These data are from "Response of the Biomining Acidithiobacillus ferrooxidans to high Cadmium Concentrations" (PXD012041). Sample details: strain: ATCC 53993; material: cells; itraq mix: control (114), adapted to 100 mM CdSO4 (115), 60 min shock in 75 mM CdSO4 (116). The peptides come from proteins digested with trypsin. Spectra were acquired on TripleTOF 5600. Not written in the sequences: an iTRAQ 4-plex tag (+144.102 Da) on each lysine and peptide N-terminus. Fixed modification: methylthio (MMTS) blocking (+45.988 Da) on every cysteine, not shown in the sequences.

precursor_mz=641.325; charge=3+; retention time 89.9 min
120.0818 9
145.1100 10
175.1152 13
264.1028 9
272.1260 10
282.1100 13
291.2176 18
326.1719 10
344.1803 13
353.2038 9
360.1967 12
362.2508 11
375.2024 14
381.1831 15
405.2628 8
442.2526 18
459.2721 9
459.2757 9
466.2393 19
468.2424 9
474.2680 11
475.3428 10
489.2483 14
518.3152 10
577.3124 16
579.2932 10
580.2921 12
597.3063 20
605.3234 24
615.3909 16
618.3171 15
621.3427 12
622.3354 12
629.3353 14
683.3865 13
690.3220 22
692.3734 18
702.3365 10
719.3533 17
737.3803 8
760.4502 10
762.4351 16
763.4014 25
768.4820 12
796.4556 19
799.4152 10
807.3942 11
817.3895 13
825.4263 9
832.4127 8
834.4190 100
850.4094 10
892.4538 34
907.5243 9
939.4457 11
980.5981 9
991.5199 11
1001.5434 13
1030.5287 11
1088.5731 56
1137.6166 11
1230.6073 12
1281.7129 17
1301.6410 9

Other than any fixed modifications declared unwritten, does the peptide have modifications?
No, none.

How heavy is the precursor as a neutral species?
From (m/z − 1.00728) × 3 we get 1920.953 Da.

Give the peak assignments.
F immonium 120.0818, whole tag 145.1100, internal PVE 326.1719, b5 2+ 360.1967, y3 375.2024, b3-NH3 442.2526, b3 459.2757, b7 2+ 466.2393, internal PVEAA 468.2424, y4 474.2680, b9 2+ 580.2921, b4-NH3 605.3234, y5 621.3427, b4 622.3354, y6 692.3734, y7 763.4014, b6-NH3 817.3895, b6 834.4190, y8 892.4538, y9 991.5199, b8 1030.5287, y10 1088.5731, b10 1230.6073, b11 1301.6410

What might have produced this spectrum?
GTRYPDPVEAAFVAER, confident, 99%